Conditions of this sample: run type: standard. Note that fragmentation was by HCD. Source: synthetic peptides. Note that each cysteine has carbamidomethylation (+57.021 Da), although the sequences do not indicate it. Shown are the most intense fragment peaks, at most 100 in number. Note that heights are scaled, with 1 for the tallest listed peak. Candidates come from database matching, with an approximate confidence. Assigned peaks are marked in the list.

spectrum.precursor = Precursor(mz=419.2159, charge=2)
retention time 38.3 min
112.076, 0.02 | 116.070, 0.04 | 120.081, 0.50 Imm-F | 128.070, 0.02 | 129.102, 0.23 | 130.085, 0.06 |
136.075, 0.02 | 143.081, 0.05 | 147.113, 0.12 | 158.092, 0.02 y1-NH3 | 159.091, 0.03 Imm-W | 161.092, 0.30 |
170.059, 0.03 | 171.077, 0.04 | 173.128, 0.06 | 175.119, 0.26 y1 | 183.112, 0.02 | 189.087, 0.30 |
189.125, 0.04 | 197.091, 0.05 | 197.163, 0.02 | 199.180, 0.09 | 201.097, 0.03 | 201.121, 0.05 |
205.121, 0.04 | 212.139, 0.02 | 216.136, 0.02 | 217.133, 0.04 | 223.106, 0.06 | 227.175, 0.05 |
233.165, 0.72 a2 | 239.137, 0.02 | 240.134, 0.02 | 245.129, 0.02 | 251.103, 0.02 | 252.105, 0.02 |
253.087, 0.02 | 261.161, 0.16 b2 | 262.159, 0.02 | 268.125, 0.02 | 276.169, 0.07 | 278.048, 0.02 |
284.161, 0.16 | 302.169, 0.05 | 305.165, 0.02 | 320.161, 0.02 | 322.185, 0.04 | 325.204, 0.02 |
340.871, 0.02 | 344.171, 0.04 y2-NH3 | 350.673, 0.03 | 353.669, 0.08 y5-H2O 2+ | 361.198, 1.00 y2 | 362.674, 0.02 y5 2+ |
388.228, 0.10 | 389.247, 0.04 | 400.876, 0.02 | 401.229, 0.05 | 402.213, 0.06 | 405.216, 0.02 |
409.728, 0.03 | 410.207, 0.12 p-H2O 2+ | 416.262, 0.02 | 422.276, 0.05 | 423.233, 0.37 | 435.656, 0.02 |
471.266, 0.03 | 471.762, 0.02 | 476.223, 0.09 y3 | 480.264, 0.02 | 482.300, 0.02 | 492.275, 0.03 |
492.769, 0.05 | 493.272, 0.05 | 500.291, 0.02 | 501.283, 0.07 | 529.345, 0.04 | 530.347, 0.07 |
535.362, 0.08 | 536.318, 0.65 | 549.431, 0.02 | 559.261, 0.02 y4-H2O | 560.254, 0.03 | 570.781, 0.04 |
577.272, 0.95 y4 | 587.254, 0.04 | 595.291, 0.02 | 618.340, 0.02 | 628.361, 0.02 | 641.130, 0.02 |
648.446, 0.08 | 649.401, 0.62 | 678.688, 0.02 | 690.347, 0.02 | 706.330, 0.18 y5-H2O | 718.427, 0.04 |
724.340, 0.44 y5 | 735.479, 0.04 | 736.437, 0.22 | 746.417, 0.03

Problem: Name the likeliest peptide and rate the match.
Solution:
1) LFTDWR	98%

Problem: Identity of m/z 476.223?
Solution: The ion at m/z 476.223 is y3, corresponding to the last 3 residues (DWR), charge 1+.

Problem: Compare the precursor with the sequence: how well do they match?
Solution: The expected m/z is 419.2163, making the error -1.0 ppm.

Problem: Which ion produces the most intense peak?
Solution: At m/z 361.198: y2, corresponding to the last 2 residues (WR), charge 1+.